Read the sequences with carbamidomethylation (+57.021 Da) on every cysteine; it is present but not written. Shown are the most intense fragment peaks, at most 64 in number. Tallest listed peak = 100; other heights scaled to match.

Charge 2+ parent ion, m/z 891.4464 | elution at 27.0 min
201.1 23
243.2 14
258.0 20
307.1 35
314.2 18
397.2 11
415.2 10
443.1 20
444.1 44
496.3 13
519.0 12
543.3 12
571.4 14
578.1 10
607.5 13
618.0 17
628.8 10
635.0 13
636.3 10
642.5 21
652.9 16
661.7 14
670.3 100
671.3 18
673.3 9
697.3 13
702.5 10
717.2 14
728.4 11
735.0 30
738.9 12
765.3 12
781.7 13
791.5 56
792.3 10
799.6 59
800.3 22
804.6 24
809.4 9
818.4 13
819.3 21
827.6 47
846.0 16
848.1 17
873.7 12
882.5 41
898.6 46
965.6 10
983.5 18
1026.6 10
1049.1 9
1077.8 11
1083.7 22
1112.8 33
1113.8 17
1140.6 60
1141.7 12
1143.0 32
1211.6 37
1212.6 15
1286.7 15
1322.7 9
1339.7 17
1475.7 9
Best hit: SLIEQAGGKVEPEHCK
Conf.: 99%
Monoisotopic mass: 1780.8778 Da | Mass error: +0.3 ppm | Intensity explained: 62% | Bond coverage: 13 of 15 | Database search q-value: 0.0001 | Residues whose order the peaks leave open: P12-E13, C15-K16
Fragment matches: 670.3 y5; 1140.6 y10; 799.6 y6; 791.5 y14(2+); 898.6 y7; 444.1 y3; 882.5 precursor-18(2+); 1211.6 y11; 307.1 y2; 1112.8 b11; 735.0 y13(2+); 201.1 b2; 1083.7 y9; 642.5 b6; 443.1 b4 or b9(2+); 314.2 b3; 671.3 y5 13C; 983.5 b10; 848.1 y15(2+); 1113.8 b11 13C; 1339.7 y12; 1212.6 y11 13C; 571.4 b5; 543.3 a5; 1141.7 y10 13C; 415.2 a4; 965.6 b10-18; 1026.6 y8; 1475.7 b14; 1322.7 y12-17

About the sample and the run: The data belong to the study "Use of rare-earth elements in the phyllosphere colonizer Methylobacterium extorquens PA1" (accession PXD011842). In terms of species, the sample is from Methylorubrum extorquens PA1. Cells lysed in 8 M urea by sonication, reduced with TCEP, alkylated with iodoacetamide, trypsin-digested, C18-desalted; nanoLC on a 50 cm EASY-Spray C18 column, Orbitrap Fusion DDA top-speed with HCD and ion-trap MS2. Recorded for this sample: strain: PA1; material: bacterial cells; setting: in planta (Arabidopsis thaliana phyllosphere). Protease: trypsin. Spectra from Orbitrap Fusion, fragmentation method HCD. Low-resolution MS/MS; allow 0.5 m/z on fragment masses.